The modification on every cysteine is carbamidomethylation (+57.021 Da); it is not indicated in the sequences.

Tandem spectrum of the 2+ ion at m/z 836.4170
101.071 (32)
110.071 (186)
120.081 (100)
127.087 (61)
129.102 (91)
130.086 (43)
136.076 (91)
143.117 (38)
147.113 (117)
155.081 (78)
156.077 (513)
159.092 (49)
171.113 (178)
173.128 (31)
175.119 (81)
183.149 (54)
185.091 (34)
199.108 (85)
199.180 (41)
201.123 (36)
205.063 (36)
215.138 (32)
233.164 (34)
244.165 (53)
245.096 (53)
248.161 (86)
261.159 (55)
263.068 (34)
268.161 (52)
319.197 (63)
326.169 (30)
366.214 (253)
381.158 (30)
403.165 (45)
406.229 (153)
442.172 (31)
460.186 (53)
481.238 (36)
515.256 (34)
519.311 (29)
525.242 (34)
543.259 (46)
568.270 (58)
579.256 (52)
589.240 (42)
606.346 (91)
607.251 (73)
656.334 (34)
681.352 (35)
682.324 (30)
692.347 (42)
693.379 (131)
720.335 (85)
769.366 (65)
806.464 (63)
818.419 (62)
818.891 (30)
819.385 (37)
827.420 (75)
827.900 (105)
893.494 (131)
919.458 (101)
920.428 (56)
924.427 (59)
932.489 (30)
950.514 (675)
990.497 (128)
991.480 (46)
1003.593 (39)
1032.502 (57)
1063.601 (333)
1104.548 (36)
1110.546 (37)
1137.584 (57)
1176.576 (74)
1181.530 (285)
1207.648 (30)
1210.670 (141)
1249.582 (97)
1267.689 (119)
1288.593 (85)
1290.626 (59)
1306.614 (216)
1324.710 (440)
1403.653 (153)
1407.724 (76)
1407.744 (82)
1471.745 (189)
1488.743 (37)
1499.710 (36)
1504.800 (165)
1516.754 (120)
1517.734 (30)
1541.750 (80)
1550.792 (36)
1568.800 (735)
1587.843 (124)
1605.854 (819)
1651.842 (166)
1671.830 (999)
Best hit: GPLNNWATHLSDPLH
Chance of being right: 99%
Next best: n/a
Modifications: none; Elemental formula: C75H110N22O22; Calculated monoisotopic mass: 1670.8165 Da; Precursor error: +1.8 ppm; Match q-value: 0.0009; Measured neutral mass: 1670.819 Da; Peptide ends: one end was not made by the enzyme
Annotated peaks: 156.077 = y1, 366.214 = y3, 481.238 = y4, 568.270 = y5, 681.352 = y6, 818.419 = y7, 919.458 = y8, 990.497 = y9, 1176.576 = y10, 1290.626 = y11, 1517.734 = y13, 155.081 = b2, 268.161 = b3, 682.324 = b6, 991.480 = b9, 1104.548 = b10, 1306.614 = b12, 1403.653 = b13, 1516.754 = b14, 1288.593 = b12-H2O, 1499.710 = b14-NH3, 127.087 = a2, 827.420 = p-H2O 2+, 827.900 = p-NH3 2+, 326.169 = int(DPL), 110.071 = H immonium, 159.092 = W immonium

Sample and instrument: The sample was obtained from Nicotiana benthamiana. Sample conditions: material: leaf nuclear fractions and isolated Cajal bodies; extract: fluorescence-activated sorted nuclei and particles, crosslink reversed; method: label-free, Orbitrap Exploris 480, top20 HCD; pooled peak list. Proteolytic enzyme: trypsin. Charge deconvolution was applied to those fragments whose charge was readable.